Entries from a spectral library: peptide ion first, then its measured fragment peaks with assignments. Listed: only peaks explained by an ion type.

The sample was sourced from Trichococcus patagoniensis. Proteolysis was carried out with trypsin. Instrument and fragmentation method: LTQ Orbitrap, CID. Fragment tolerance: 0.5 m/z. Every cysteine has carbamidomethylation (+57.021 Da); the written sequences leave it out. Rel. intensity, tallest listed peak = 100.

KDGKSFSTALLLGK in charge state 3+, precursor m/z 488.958
- (543.29 : 100) <y5>
- (668.85 : 91) <y13^2>
- (659.74 : 87) <b13^2>
- (461.64 : 83) <b9^2>
- (483.06 : 81) <precursor-H2O^3>
- (429.14 : 62) <b4>
Match probability: 0.85